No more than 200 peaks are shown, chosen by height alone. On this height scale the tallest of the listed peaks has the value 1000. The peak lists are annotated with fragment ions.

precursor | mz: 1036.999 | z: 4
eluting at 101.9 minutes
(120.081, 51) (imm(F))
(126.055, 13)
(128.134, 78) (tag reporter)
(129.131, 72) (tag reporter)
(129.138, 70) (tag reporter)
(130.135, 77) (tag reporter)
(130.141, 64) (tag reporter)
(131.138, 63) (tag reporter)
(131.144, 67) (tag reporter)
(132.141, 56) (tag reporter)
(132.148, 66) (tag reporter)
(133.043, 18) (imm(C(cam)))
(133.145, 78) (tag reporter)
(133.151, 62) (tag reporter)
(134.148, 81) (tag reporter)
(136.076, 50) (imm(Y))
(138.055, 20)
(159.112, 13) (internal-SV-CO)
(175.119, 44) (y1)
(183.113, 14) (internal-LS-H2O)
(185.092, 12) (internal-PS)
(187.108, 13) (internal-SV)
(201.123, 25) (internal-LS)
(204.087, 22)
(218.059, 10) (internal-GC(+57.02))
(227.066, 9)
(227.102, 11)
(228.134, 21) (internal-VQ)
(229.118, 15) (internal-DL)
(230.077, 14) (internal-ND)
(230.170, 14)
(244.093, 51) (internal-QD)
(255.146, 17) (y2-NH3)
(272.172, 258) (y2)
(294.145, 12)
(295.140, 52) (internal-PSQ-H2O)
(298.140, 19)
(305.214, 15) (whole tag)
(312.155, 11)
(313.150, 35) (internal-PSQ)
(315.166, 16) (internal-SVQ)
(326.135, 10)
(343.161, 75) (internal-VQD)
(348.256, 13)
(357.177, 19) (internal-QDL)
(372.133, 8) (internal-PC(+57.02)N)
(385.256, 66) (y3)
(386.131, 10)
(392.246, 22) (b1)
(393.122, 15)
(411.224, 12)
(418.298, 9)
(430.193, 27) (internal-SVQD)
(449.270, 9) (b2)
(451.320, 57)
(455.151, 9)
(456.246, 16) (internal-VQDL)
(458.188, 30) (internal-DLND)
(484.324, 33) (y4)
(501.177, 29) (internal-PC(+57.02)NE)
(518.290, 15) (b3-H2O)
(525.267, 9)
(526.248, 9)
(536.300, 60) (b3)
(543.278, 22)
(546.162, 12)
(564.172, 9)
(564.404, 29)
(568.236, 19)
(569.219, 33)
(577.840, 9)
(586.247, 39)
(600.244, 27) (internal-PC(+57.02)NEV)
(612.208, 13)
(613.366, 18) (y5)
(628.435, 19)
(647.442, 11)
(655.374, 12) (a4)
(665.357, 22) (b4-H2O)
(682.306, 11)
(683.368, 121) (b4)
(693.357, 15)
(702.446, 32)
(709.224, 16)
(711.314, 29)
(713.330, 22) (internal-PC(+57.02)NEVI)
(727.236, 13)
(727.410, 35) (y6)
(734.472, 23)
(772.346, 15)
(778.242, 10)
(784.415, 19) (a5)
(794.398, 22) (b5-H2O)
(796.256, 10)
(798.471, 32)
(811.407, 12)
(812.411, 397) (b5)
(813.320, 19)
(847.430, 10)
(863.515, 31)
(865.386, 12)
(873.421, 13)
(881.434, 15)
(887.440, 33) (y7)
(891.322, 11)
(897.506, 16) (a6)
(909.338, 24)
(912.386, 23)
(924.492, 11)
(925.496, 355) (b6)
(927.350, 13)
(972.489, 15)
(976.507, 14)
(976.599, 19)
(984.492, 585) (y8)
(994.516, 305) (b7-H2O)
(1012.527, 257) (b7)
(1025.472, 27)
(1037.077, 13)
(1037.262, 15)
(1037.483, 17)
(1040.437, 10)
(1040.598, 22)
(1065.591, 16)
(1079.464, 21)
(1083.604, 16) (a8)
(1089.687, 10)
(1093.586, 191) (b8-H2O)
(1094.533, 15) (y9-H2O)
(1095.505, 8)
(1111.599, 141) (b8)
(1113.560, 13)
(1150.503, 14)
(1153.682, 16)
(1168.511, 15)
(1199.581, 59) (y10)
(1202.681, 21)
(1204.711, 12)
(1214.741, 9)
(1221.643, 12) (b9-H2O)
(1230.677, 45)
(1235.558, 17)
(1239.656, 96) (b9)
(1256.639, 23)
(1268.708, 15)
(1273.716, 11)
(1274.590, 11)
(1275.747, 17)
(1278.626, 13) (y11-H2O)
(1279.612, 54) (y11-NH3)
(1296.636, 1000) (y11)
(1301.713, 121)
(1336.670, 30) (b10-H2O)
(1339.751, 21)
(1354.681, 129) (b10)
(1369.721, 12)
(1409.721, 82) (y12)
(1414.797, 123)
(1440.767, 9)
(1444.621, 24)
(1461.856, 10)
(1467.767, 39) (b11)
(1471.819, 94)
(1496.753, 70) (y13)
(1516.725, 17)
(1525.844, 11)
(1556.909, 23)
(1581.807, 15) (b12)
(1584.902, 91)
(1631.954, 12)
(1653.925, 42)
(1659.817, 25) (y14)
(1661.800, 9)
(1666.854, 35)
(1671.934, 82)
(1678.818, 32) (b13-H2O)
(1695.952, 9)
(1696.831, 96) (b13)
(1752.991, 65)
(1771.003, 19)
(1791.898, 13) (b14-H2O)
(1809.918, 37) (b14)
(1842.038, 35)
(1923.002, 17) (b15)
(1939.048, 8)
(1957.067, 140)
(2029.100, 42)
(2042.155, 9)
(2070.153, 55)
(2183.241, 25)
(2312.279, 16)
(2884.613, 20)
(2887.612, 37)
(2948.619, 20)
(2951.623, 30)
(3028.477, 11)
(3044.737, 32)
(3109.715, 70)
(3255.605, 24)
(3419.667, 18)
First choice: (+304.21)-SGSFELSVQDLNDLLSDGSGC(+57.02)YSLPSQPC(+57.02)NEVIPR (confidence 0.99)
PTMs: a TMTpro tag on the N-terminus, carbamidomethylation on C21 and carbamidomethylation on C29; Bond coverage: 28 of 34; Source protein: Dual specificity protein phosphatase (Dusp3, A0ABK0LDS2); Protein positions: 28-62; Taxon: Rattus norvegicus; Order not shown by the fragments: S16-C21, S26-Q27

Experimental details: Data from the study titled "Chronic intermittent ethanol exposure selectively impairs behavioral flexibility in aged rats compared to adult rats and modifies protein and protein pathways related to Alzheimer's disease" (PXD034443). The sample is from Rattus norvegicus. Digestion: trypsin. Instrument: Q Exactive HF.